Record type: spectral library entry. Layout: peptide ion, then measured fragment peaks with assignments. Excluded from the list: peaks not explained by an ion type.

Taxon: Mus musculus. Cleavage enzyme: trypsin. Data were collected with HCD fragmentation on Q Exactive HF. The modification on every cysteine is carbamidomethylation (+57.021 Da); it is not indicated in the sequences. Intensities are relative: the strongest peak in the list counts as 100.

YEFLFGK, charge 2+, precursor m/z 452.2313
120.080 44 imm. F
129.102 22 y1-H2O
130.086 12 y1-NH3
136.075 100 imm. Y
147.112 16 y1
186.124 3 y2-H2O
204.133 22 y2
233.164 9 internal FL-CO
249.123 2 internal EF-CO
261.159 8 internal FL
265.117 23 a2
277.117 6 internal EF
293.112 6 b2
351.201 27 y3
372.189 2 internal EFL-H2O
390.201 2 internal EFL
464.284 3 y4
611.353 8 y5
722.376 2 y6-H2O
740.399 2 y6
P(correct): 99%

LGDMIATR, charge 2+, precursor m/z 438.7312
143.117 13 a2
153.101 22 b2-H2O
158.091 14 y1-NH3
171.112 25 b2
173.092 3 internal AT
175.118 62 y1
219.078 9 internal DM-CO
247.073 6 internal DM
259.139 14 y2-NH3
276.164 11 y2
286.138 56 b3
304.095 9 internal GDM
330.176 11 y3-NH3
347.202 51 y3
389.182 3 a4
417.178 6 b4
460.285 50 y4
591.325 54 y5
706.350 42 y6
745.362 9 y7-H2O
763.372 100 y7
P(correct): 99%

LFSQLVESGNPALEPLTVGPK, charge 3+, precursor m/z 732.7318
120.081 93 imm. F
129.102 44 y1-H2O
130.086 26 y1-NH3
147.112 36 y1
233.164 44 a2
242.149 18 y5-H2O++
261.159 21 b2
301.187 46 y3
329.181 18 internal SQL
348.195 14 b3
400.252 16 y4
411.222 15 internal PALE
501.299 15 y5
589.333 15 b5
688.399 15 b6
711.437 100 y7
822.465 18 y8-H2O
840.481 43 y8
953.564 61 y9
1024.593 14 y10
1075.540 24 b10
1121.659 36 y11
P(correct): 99%

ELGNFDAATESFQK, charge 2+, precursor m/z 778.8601
120.080 42 imm. F
129.102 34 y1-H2O
130.086 19 y1-NH3
147.112 27 y1
159.076 11 internal DA-CO
171.112 13 internal LG
172.071 33 internal GN
187.070 12 internal DA
207.112 10 internal SF-CO
215.138 100 a2
225.123 41 b2-H2O
235.106 9 internal SF
243.132 22 b2
257.159 15 y2-H2O
258.143 22 y2-NH3
275.171 15 y2
300.154 12 b3
396.185 15 b4-H2O
397.171 11 b4-NH3
414.198 9 b4
422.239 18 y3
509.269 34 y4
543.252 18 b5-H2O
638.313 16 y5
739.365 28 y6
810.393 30 y7
881.432 45 y8
996.456 42 y9
P(correct): 99%